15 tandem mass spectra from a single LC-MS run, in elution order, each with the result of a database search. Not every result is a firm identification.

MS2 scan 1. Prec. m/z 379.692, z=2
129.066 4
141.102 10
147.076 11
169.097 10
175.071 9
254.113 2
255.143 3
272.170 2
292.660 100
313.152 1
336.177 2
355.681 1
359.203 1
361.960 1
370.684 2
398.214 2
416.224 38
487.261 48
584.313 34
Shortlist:
#1 SSPAGSPR	99%
Backbone bonds with an ion: 6 of 7
Matched peaks: 129.066 -> int. AG, 141.102 -> int. PA-CO, 147.076 -> a2, 169.097 -> int. PA, 175.071 -> b2, 254.113 -> b3-H2O, 255.143 -> y2-NH3, 272.170 -> y2, 292.660 -> y6++, 313.152 -> int. SPAG, 336.177 -> y7++, 359.203 -> y3, 370.684 -> prec-H2O++, 398.214 -> y4-H2O, 416.224 -> y4, 487.261 -> y5, 584.313 -> y6

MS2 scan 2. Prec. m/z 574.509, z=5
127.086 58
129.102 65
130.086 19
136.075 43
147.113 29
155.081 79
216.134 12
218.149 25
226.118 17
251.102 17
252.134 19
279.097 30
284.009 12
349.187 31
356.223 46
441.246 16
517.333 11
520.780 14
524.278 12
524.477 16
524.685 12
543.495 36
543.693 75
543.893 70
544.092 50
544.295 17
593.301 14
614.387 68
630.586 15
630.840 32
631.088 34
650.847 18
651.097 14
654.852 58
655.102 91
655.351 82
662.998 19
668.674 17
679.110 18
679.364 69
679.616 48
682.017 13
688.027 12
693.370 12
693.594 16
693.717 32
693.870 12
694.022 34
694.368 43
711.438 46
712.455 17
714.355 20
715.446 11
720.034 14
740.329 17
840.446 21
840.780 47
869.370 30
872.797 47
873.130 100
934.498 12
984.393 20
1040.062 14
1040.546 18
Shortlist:
#1 PGPPPQSKPNSSFRPPQKDNPPSLVAK at M+1	90%
Backbone bonds with an ion: 10 of 26
Matched peaks: 127.086 -> a2, 129.102 -> y1-H2O, 130.086 -> y1-NH3, 147.113 -> y1, 155.081 -> b2, 218.149 -> y2, 252.134 -> b3, 349.187 -> b4, 356.223 -> y7++, 441.246 -> int. PQSK, 517.333 -> y5, 543.495 -> y25^5, 543.693 -> y25^5 iso1, 543.893 -> y25^5 iso2, 544.092 -> y25^5 iso3, 614.387 -> y6, 711.438 -> y7, 840.446 -> y23+++, 840.780 -> y23+++ iso1, 872.797 -> y24+++, 873.130 -> y24+++ iso1, 934.498 -> y17++, 1040.062 -> y19++

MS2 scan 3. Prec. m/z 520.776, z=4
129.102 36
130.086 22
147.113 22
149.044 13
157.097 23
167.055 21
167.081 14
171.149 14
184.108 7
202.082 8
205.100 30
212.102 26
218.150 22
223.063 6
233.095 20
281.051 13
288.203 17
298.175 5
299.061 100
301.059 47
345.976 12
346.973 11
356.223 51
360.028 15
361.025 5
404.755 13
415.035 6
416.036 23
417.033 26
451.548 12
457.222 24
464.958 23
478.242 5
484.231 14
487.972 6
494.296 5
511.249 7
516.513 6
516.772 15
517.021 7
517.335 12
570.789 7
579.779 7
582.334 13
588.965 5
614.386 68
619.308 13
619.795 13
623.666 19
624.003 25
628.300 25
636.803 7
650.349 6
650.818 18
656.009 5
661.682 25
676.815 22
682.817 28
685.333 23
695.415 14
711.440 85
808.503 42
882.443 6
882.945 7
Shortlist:
#1 PNSSFRPPQ[+0.9840]KDNPPSLVAK	80%
#2 PN[+0.9840]SSFRPPQKDNPPSLVAK	10%
#3 PNSSFRPPQKDN[+0.9840]PPSLVAK	10%
Matched peaks, taking the likeliest candidate: 129.102 -> y1-H2O, 130.086 -> y1-NH3, 147.113 -> y1, 184.108 -> a2, 202.082 -> int. NS, 212.102 -> b2, 218.150 -> y2, 298.175 -> int. PSL, 356.223 -> y7++, 457.222 -> b12+++, 478.242 -> int. SSFR, 494.296 -> int. PPSLV, 516.513 -> prec-NH3++++, 517.335 -> y5, 570.789 -> b10++, 614.386 -> y6, 619.308 -> b11-H2O++, 619.795 -> b11-NH3++, 623.666 -> y17+++, 624.003 -> y17+++ iso1, 628.300 -> b11++, 661.682 -> y18+++, 676.815 -> b12-NH3++, 685.333 -> b12++, 711.440 -> y7, 882.443 -> b16++, 882.945 -> b16++ iso1

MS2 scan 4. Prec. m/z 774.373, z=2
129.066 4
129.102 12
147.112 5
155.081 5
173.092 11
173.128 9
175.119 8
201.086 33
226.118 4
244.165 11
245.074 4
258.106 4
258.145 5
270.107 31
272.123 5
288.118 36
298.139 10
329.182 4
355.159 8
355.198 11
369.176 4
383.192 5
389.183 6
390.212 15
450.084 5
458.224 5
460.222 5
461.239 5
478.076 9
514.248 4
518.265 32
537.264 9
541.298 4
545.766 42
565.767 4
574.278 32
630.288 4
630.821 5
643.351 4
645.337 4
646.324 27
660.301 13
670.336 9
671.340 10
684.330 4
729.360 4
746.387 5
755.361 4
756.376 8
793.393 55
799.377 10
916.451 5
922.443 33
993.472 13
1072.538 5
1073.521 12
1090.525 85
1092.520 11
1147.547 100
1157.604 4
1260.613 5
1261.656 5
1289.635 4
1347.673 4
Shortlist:
#1 AQ[+0.9840]SLGPAEFQGASQR	99%
Backbone bonds with an ion: 12 of 14
Matched peaks: 129.066 -> int. GA, 155.081 -> int. GP, 173.092 -> a2, 175.119 -> y1, 201.086 -> b2, 226.118 -> int. GPA, 258.145 -> int. SLG, 270.107 -> b3-H2O, 288.118 -> b3, 298.139 -> int. PAE, 355.159 -> int. GPAE, 355.198 -> int. SLGP, 383.192 -> b4-H2O, 390.212 -> y3, 458.224 -> b5, 461.239 -> y4, 518.265 -> y5, 537.264 -> b6-H2O, 545.766 -> y10++, 565.767 -> y11-NH3++, 574.278 -> y11++, 630.288 -> int. PAEFQG, 630.821 -> y12++, 646.324 -> y6, 755.361 -> b8, 793.393 -> y7, 922.443 -> y8, 993.472 -> y9, 1090.525 -> y10, 1147.547 -> y11, 1347.673 -> y13

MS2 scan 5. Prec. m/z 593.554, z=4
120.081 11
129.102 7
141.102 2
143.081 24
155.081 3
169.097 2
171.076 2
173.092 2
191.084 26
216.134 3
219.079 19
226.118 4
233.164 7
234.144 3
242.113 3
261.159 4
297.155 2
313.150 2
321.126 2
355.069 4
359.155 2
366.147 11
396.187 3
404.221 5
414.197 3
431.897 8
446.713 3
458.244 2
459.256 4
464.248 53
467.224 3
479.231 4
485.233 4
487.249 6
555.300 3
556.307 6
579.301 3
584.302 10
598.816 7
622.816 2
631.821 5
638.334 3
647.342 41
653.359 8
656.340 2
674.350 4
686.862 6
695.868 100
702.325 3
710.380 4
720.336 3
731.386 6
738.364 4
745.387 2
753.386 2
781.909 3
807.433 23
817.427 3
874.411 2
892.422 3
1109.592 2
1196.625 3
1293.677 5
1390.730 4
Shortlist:
#1 SMFLSTAATAPPSSSKPGPPPQSK	99%
Backbone bonds with an ion: 16 of 23
Matched peaks: 120.081 -> immonium F, 129.102 -> y1-H2O, 141.102 -> int. AP-CO, 143.081 -> int. AA, 155.081 -> int. PG, 169.097 -> int. AP, 173.092 -> y3-NH3++, 191.084 -> a2, 216.134 -> y2-H2O, 219.079 -> b2, 226.118 -> int. PQ, 233.164 -> int. FL-CO, 234.144 -> y2, 261.159 -> int. FL, 313.150 -> int. PQS, 359.155 -> int. PSSS, 366.147 -> b3, 404.221 -> y8++, 431.897 -> y13+++, 459.256 -> y4, 464.248 -> y14+++, 479.231 -> b4, 487.249 -> int. PSSSK, 555.300 -> y11++, 556.307 -> y5, 584.302 -> int. PPSSSK, 598.816 -> y12++, 638.334 -> y13-H2O++, 647.342 -> y13++, 653.359 -> y6, 686.862 -> y14-H2O++, 695.868 -> y14++, 710.380 -> y7, 720.336 -> b7-H2O, 731.386 -> y15++, 781.909 -> y16++, 807.433 -> y8, 817.427 -> y17++, 892.422 -> b9-H2O, 1109.592 -> y11, 1196.625 -> y12, 1293.677 -> y13, 1390.730 -> y14

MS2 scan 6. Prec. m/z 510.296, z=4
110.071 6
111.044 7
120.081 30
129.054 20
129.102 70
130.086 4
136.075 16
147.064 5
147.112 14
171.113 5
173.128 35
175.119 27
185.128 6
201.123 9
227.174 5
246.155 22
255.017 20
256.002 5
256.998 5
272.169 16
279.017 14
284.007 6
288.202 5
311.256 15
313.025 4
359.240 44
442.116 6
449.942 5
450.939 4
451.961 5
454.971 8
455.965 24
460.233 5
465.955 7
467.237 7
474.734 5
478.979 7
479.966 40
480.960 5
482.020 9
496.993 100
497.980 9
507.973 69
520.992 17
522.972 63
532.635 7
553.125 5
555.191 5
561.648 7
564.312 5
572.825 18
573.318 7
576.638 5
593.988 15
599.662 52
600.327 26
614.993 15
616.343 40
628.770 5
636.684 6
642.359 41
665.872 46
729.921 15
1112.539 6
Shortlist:
#1 LKNSHKVSPVLRDFLER	99%
Backbone bonds with an ion: 10 of 16
Matched peaks: 110.071 -> immonium H, 120.081 -> immonium F, 175.119 -> y1, 467.237 -> int. KNSH, 482.020 -> y16++++, 532.635 -> y13+++, 561.648 -> y14+++, 564.312 -> y4, 572.825 -> y9++, 599.662 -> y15+++, 616.343 -> y10++, 642.359 -> y16+++, 665.872 -> y11++, 729.921 -> y12++

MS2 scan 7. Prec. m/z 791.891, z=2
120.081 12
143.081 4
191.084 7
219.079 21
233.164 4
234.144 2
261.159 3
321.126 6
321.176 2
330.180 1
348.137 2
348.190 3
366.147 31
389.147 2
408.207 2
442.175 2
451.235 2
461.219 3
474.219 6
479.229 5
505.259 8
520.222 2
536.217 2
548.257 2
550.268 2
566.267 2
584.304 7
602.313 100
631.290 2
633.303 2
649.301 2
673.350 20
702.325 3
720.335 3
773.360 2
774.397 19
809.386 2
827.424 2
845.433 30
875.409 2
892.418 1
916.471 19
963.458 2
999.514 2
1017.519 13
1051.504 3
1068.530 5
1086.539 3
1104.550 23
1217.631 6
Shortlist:
#1 SMFLSTAATAPPSSSK	99%
Backbone bonds with an ion: 13 of 15
Matched peaks: 120.081 -> immonium F, 143.081 -> int. AA, 191.084 -> a2, 219.079 -> b2, 233.164 -> int. FL-CO, 234.144 -> y2, 261.159 -> int. FL, 321.176 -> y3, 330.180 -> int. FLS-H2O, 348.137 -> b3-H2O, 348.190 -> int. FLS, 366.147 -> b3, 408.207 -> y4, 451.235 -> a4, 461.219 -> b4-H2O, 479.229 -> b4, 505.259 -> y5, 548.257 -> b5-H2O, 566.267 -> b5, 584.304 -> y6-H2O, 602.313 -> y6, 649.301 -> b6-H2O, 673.350 -> y7, 720.335 -> b7-H2O, 774.397 -> y8, 809.386 -> b8, 827.424 -> y9-H2O, 845.433 -> y9, 892.418 -> b9-H2O, 916.471 -> y10, 963.458 -> b10-H2O, 999.514 -> y11-H2O, 1017.519 -> y11, 1086.539 -> y12-H2O, 1104.550 -> y12, 1217.631 -> y13

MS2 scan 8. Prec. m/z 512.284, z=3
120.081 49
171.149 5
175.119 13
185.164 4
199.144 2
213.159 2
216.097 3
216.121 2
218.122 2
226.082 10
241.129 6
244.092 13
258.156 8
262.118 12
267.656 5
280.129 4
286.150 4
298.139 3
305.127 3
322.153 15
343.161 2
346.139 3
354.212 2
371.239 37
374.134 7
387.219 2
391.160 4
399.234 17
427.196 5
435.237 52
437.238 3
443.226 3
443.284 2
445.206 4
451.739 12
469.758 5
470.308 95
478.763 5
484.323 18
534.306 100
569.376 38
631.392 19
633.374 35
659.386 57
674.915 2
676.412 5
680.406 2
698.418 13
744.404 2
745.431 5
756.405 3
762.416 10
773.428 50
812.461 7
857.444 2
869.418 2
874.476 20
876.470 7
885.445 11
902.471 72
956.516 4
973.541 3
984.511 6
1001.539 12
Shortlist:
#1 RELLFNEVVIM[+15.9949]R	99%
Backbone bonds with an ion: 9 of 11
Matched peaks: 120.081 -> immonium F, 171.149 -> int. VV-CO, 175.119 -> y1, 185.164 -> int. VI-CO, 199.144 -> int. VV, 213.159 -> int. VI, 216.097 -> int. NE-CO, 218.122 -> y3++, 226.082 -> int. NE-H2O, 244.092 -> int. NE, 258.156 -> a2, 262.118 -> int. FN, 267.656 -> y4++, 286.150 -> b2, 305.127 -> y2-NH3, 322.153 -> y2, 343.161 -> int. NEV, 371.239 -> a3, 387.219 -> b6++, 391.160 -> int. FNE, 399.234 -> b3, 435.237 -> y3, 443.226 -> b7-NH3++, 451.739 -> b7++, 470.308 -> y4-CH4SO, 534.306 -> y4, 569.376 -> y5-CH4SO, 631.392 -> a5, 633.374 -> y5, 659.386 -> b5, 698.418 -> y6-CH4SO, 744.404 -> y6-H2O, 745.431 -> a6, 756.405 -> b6-NH3, 762.416 -> y6, 773.428 -> b6, 812.461 -> y7-CH4SO, 874.476 -> a7, 885.445 -> b7-NH3, 902.471 -> b7, 973.541 -> a8, 984.511 -> b8-NH3, 1001.539 -> b8

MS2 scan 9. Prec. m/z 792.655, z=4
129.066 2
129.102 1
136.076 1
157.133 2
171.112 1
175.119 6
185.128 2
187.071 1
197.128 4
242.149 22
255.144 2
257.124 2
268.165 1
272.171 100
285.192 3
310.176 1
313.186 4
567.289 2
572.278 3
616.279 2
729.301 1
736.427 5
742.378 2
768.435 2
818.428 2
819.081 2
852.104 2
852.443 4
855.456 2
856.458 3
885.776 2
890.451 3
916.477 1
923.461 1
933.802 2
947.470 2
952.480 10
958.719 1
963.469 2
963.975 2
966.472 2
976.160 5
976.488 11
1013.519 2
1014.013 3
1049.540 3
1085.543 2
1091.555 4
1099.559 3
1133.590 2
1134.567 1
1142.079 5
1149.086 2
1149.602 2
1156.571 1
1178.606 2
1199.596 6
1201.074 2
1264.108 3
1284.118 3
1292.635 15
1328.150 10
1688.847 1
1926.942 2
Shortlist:
#1 GALAGEDTGVVTHEQFKAALRMVVDQGDPR	90%
Backbone bonds with an ion: 12 of 29
Matched peaks: 129.066 -> b2, 157.133 -> int. AL-CO, 175.119 -> y1, 185.128 -> int. AL, 187.071 -> int. GE, 242.149 -> b3, 255.144 -> y2-NH3, 272.171 -> y2, 285.192 -> a4, 313.186 -> b4, 572.278 -> y5, 818.428 -> y22+++, 852.104 -> y23+++, 852.443 -> y23+++ iso1, 890.451 -> y24+++, 952.480 -> y26+++, 976.160 -> y27+++, 976.488 -> y27+++ iso1, 1099.559 -> y19++, 1142.079 -> b22++, 1149.086 -> y20++

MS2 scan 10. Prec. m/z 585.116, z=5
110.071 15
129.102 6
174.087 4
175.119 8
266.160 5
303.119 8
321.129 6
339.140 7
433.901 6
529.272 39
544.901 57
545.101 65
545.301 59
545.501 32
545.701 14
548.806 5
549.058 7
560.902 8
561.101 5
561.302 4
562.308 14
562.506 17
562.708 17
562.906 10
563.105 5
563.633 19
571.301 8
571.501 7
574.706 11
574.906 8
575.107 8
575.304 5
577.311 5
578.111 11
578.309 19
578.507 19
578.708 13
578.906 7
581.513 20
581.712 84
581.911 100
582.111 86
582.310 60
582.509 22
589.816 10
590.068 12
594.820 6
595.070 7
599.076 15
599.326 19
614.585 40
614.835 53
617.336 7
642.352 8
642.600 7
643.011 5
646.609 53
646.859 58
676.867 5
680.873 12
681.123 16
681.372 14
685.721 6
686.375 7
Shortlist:
#1 NSHKVSPVLRDFLERMLVRDPQER	60%
Matched peaks: 110.071 -> immonium H, 174.087 -> a2, 175.119 -> y1, 321.129 -> b3-H2O, 339.140 -> b3, 433.901 -> y10+++, 529.272 -> y4, 544.901 -> y22^5, 545.101 -> y22^5 iso1, 545.301 -> y22^5 iso2, 545.501 -> y22^5 iso3, 562.308 -> y23^5, 562.506 -> y23^5 iso1, 562.708 -> y23^5 iso2, 562.906 -> y23^5 iso3, 563.633 -> y13+++, 581.513 -> prec-H2O^5, 581.712 -> prec-NH3^5, 581.911 -> prec-NH3^5 iso1, 582.111 -> prec-NH3^5 iso2, 582.310 -> prec-NH3^5 iso3, 617.336 -> b11++

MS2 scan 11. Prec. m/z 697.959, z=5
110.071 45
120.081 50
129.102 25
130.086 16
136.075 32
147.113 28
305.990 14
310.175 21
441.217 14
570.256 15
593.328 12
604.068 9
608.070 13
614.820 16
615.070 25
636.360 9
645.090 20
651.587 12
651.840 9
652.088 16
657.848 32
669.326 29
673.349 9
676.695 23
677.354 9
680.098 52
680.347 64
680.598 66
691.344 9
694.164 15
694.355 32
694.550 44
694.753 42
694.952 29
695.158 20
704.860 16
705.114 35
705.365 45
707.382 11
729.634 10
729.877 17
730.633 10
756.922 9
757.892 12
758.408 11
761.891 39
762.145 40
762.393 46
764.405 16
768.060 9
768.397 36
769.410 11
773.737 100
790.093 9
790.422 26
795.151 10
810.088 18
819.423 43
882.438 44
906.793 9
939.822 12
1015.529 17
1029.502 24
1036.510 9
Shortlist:
#1 QQRRELLFNEVVIMRDYQHFNVVEMYK at M+1	90%
Backbone bonds with an ion: 14 of 26
Matched peaks: 110.071 -> immonium H, 120.081 -> immonium F, 129.102 -> y1-H2O, 130.086 -> y1-NH3, 136.075 -> immonium Y, 147.113 -> y1, 310.175 -> y2, 441.217 -> y3, 570.256 -> y4, 593.328 -> b9++, 657.848 -> b10++, 669.326 -> y5, 676.695 -> b16+++, 680.347 -> b5-H2O, 691.344 -> y16+++, 694.164 -> prec-H2O^5, 694.355 -> prec-NH3^5, 694.550 -> prec-NH3^5 iso1, 694.753 -> prec-NH3^5 iso2, 694.952 -> prec-NH3^5 iso3, 707.382 -> b11++, 756.922 -> b12++, 768.397 -> y6, 773.737 -> b18+++, 819.423 -> b19+++, 882.438 -> y7, 1015.529 -> b24+++, 1029.502 -> y8, 1036.510 -> y16++

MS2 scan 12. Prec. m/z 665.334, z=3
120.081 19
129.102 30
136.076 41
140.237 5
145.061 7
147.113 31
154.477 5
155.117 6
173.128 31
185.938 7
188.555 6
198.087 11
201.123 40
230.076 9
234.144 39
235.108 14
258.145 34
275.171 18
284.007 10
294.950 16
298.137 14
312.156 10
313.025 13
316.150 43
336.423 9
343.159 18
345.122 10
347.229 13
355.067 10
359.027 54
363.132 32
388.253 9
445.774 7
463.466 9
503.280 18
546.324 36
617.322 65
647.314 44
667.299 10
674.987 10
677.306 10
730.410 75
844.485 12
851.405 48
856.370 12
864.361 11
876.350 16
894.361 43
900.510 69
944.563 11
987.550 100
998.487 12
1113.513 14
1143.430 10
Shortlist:
#1 GSAM[+15.9949]PVDGYISGLLNDIQK	99%
Backbone bonds with an ion: 11 of 18
Matched peaks: 129.102 -> y1-H2O, 136.076 -> immonium Y, 145.061 -> b2, 147.113 -> y1, 173.128 -> int. IS-CO, 198.087 -> b3-H2O, 201.123 -> int. IS, 230.076 -> int. ND, 258.145 -> y2-NH3, 275.171 -> y2, 312.156 -> int. PVD, 343.159 -> int. LND, 345.122 -> b4-H2O, 363.132 -> b4, 388.253 -> y3, 503.280 -> y4, 617.322 -> y5, 667.299 -> b8-CH4SO, 730.410 -> y6, 876.350 -> b9-H2O, 894.361 -> b9, 900.510 -> y8, 987.550 -> y9

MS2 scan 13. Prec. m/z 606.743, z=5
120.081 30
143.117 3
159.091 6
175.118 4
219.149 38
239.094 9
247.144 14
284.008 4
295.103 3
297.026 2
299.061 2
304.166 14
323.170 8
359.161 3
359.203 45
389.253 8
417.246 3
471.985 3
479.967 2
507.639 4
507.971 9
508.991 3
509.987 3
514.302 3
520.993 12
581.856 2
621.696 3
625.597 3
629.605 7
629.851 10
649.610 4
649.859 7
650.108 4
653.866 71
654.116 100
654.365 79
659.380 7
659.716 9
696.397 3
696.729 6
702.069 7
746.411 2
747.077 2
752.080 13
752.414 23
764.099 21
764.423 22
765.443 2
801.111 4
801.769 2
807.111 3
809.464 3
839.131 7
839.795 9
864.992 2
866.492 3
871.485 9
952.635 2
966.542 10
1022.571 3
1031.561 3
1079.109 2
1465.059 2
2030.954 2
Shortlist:
#1 FVGLPPQWQNILDTLRRPKPVVDPSR at M+1	90%
Backbone bonds with an ion: 10 of 25
Matched peaks: 120.081 -> immonium F, 159.091 -> immonium W, 175.118 -> y1, 219.149 -> a2, 247.144 -> b2, 304.166 -> b3, 323.170 -> int. PPQ, 359.203 -> y3, 389.253 -> a4, 417.246 -> b4, 507.639 -> y13+++, 507.971 -> y13+++ iso1, 514.302 -> b5, 659.380 -> y17+++, 659.716 -> y17+++ iso1, 702.069 -> y18+++, 764.099 -> y19+++, 809.464 -> y14-H2O++, 839.131 -> y21+++, 866.492 -> y15-NH3++, 871.485 -> y22+++

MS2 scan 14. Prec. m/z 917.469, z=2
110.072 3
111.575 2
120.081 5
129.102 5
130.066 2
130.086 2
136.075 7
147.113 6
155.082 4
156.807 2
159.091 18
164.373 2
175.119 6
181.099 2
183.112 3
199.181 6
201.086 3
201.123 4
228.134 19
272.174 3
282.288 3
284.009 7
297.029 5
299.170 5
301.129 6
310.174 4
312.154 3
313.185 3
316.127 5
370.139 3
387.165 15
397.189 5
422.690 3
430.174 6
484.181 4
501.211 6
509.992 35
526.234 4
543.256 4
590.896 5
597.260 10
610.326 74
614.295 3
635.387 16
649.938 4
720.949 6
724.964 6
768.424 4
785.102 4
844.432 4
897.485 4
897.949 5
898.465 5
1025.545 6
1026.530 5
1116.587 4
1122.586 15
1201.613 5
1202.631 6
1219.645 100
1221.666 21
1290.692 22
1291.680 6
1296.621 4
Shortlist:
#1 LNWEAPPGAFDSFLLR at M+1	90%
Backbone bonds with an ion: 8 of 15
Matched peaks: 120.081 -> immonium F, 155.082 -> int. PG, 159.091 -> immonium W, 175.119 -> y1, 201.086 -> int. EA, 228.134 -> b2, 301.129 -> int. NW, 316.127 -> int. WE, 387.165 -> int. WEA, 397.189 -> b3-NH3, 430.174 -> int. NWE, 501.211 -> int. NWEA, 526.234 -> b4-NH3, 543.256 -> b4, 597.260 -> b5-NH3, 610.326 -> y11++, 614.295 -> b5, 635.387 -> y5, 897.485 -> y7, 1025.545 -> y9, 1122.586 -> y10, 1202.631 -> y11-NH3, 1219.645 -> y11, 1290.692 -> y12

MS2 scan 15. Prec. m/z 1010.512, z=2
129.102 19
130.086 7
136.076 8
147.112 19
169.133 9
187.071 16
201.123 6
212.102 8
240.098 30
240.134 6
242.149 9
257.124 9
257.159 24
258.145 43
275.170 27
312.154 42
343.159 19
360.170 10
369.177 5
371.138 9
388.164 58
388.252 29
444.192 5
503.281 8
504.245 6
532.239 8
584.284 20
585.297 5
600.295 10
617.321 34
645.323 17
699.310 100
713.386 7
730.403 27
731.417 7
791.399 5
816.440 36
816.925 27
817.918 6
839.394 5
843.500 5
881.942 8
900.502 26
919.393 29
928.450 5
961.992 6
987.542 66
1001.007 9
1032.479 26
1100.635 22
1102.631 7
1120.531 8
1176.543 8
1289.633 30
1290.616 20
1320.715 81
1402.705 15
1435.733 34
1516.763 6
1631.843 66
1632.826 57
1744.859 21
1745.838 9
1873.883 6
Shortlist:
#1 [+42.0106]-GSAMPVDGYISGLLNDIQK	90%
Backbone bonds with an ion: 15 of 18
Matched peaks: 129.102 -> y1-H2O, 130.086 -> y1-NH3, 136.076 -> immonium Y, 147.112 -> y1, 187.071 -> b2, 201.123 -> int. IS, 240.098 -> b3-H2O, 242.149 -> int. IQ, 257.159 -> y2-H2O, 258.145 -> y2-NH3, 275.170 -> y2, 312.154 -> int. PVD, 343.159 -> int. LND, 369.177 -> int. PVDG, 371.138 -> b4-H2O, 388.252 -> y3, 503.281 -> y4, 532.239 -> int. PVDGY, 600.295 -> y5-NH3, 617.321 -> y5, 645.323 -> int. PVDGYI, 713.386 -> y6-NH3, 730.403 -> y6, 816.440 -> y15++, 843.500 -> y7, 881.942 -> y16++, 900.502 -> y8, 987.542 -> y9, 1100.635 -> y10, 1290.616 -> b13, 1320.715 -> y12, 1435.733 -> y13, 1631.843 -> y15, 1744.859 -> y16-H2O, 1745.838 -> b17, 1873.883 -> b18

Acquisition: The sample was sourced from Homo sapiens. The enzyme used for digestion was trypsin. The spectra were recorded with HCD fragmentation.